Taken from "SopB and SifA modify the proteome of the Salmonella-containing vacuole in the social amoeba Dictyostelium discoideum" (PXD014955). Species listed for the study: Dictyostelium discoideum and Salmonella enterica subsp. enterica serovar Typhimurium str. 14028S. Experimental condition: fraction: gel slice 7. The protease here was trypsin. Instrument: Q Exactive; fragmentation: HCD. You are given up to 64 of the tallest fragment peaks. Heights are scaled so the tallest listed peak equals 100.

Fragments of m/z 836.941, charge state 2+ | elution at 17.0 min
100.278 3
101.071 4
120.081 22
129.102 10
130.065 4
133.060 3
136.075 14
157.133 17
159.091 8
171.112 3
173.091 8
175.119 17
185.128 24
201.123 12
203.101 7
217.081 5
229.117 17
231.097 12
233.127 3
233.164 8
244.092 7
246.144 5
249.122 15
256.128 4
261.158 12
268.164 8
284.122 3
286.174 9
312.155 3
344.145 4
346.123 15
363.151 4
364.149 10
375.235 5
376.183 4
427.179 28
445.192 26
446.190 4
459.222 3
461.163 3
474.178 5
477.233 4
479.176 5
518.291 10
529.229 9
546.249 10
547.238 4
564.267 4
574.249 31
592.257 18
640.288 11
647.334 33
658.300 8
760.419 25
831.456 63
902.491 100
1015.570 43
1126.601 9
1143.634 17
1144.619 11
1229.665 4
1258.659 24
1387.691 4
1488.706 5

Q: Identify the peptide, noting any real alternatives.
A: IATEDQLAAIEE[Methyl]TVR
Chance of being right: 85%
Other contenders: anything else, probability 15%

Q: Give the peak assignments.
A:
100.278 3 none
101.071 4 Q immonium
120.081 22 none
129.102 10 none
130.065 4 none
133.060 3 none
136.075 14 none
157.133 17 a2
159.091 8 none
171.112 3 none
173.091 8 internal-AT
175.119 17 y1
185.128 24 b2
201.123 12 internal-TV
203.101 7 internal-TE-CO
217.081 5 none
229.117 17 none
231.097 12 internal-TE
233.127 3 none
233.164 8 none
244.092 7 internal-DQ
246.144 5 none
249.122 15 none
256.128 4 none
261.158 12 none
268.164 8 b3-H2O
284.122 3 none
286.174 9 b3
312.155 3 none
344.145 4 none
346.123 15 internal-TED
363.151 4 none
364.149 10 none
375.235 5 y3
376.183 4 none
427.179 28 none
445.192 26 none
446.190 4 none
459.222 3 none
461.163 3 none
474.178 5 none
477.233 4 none
479.176 5 none
518.291 10 y4
529.229 9 none
546.249 10 none
547.238 4 none
564.267 4 none
574.249 31 none
592.257 18 none
640.288 11 b6-H2O
647.334 33 y5
658.300 8 b6
760.419 25 y6
831.456 63 y7
902.491 100 y8
1015.570 43 y9
1126.601 9 y10-NH3
1143.634 17 y10
1144.619 11 none
1229.665 4 none
1258.659 24 y11
1387.691 4 y12
1488.706 5 none

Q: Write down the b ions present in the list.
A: b2, b3 and b6.